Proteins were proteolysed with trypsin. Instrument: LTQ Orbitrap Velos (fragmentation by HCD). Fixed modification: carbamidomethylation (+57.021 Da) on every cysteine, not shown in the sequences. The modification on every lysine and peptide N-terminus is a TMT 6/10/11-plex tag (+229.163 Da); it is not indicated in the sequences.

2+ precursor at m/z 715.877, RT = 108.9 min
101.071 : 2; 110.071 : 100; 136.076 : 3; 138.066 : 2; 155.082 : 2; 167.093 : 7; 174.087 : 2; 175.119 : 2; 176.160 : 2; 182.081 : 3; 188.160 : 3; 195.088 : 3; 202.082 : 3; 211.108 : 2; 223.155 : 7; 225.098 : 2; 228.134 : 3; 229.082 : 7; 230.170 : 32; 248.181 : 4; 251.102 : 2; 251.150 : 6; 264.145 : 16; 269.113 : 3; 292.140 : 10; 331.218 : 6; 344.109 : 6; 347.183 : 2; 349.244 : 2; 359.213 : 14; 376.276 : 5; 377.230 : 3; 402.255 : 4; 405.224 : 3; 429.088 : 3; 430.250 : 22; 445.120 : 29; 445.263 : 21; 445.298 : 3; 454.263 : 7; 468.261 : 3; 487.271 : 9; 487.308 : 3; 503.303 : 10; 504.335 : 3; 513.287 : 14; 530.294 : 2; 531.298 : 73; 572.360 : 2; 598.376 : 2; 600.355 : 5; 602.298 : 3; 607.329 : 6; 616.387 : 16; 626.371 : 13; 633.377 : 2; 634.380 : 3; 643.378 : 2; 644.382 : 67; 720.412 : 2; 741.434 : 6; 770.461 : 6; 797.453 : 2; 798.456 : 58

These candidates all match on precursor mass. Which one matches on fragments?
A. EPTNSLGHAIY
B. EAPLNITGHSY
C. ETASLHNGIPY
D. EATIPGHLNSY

(D)

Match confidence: 99%
Peak labels: immonium H 110.071, immonium Y 136.076, int(PG) 155.082, int(GH-CO) 167.093, int(NS-CO) 174.087, y1 182.081, int(GH) 195.088, int(NS) 202.082, int(HL-CO) 223.155, int(LN) 228.134, whole tag 230.170, y2-H2O 251.102, int(HL) 251.150, y2 269.113, int(PGH) 292.140, a1 331.218, b1 359.213, a2 402.255, int(IPGH) 405.224, b2 430.250, b7^2+ 468.261, a3 503.303, b3-H2O 513.287, b3 531.298, a4 616.387, b4-H2O 626.371, b4 644.382, b5 741.434, a6 770.461, b6 798.456